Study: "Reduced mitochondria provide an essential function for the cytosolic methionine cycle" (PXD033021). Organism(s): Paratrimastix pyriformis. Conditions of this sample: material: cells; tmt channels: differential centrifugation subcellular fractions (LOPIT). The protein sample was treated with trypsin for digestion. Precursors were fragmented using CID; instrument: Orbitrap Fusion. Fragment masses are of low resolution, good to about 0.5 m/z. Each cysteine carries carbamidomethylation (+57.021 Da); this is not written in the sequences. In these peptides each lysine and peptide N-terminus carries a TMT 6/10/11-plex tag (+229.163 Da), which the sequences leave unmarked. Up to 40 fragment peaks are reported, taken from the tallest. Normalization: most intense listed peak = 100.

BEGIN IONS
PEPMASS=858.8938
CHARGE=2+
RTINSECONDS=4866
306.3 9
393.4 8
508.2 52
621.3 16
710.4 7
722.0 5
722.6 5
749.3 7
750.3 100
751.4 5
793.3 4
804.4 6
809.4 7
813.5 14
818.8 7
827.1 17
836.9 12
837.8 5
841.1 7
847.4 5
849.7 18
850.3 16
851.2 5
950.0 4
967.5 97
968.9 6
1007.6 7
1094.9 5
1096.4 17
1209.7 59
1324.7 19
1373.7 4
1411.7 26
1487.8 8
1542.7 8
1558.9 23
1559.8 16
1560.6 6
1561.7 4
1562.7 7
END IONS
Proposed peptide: YDLEPCSTSEMR, 99%
PTMs: only the fixed ones
Elemental formula: C68[13C]4H114N17[15N]O26S2
Share of listed intensity explained: 70%
Bonds covered: 8 of 11
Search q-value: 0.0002
Protein's organism: Paratrimastix pyriformis
Measured neutral mass: 1715.773 Da
Order not fixed by the main ion series: S7-E10
Ion assignments: {"y2": 306.3, "y6": 710.4, "y8": 967.5, "y9": 1096.4, "y10": 1209.7, "y11": 1324.7, "b1": 393.4, "b2": 508.2, "b3": 621.3, "b4": 750.3, "b5": 847.4, "b6": 1007.6, "b10": 1411.7, "b11": 1542.7, "a4": 722.6, "prec-H2O 2+": 849.7, "b4 isotope": 751.4}